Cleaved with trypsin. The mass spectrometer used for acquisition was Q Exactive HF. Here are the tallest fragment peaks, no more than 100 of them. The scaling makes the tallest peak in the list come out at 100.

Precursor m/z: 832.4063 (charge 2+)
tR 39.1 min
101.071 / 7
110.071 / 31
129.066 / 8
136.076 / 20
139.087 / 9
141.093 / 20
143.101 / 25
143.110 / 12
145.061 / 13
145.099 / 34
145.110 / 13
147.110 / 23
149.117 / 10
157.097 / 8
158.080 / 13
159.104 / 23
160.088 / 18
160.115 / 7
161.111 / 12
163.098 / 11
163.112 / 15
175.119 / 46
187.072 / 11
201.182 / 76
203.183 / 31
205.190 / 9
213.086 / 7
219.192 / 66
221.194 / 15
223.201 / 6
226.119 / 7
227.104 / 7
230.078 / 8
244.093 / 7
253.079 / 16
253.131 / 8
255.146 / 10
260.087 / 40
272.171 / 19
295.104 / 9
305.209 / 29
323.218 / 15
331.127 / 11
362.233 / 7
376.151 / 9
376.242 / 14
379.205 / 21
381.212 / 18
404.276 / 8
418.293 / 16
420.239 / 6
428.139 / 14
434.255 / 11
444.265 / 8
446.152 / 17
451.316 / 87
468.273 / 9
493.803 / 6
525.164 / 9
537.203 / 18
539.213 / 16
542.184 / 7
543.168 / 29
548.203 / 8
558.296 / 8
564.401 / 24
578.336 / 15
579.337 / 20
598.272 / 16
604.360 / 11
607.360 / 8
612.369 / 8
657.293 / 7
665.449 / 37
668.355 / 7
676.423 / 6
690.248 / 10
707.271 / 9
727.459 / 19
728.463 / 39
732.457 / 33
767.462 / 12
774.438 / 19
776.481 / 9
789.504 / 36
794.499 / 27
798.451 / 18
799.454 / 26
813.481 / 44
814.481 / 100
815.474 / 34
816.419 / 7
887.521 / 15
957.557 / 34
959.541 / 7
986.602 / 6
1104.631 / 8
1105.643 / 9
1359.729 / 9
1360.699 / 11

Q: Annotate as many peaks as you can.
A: 451.316 [y1]; 564.401 [y2]; 665.449 [y3]; 794.499 [y4]; 957.557 [y5]; 1104.631 [y6]; 145.061 [b2]; 260.087 [b3]; 331.127 [b4]; 446.152 [b5]; 707.271 [b7]; 776.481 [y4-H2O]; 428.139 [b5-H2O]; 542.184 [b6-H2O]; 543.168 [b6-NH3]; 690.248 [b7-NH3]; 244.093 [internal GDA]; 136.076 [Imm-Y]; 1105.643 [y6 13C]

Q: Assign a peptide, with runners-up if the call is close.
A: SGDADNFYETLK(itraq8)
Match probability: 0.99

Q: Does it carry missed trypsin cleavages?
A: No site was missed.

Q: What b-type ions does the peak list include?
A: b2, b3, b4, b5 and b7.

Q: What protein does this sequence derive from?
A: Transgelin (C7M84_013682, A0A423U9T8), residues 44 to 55.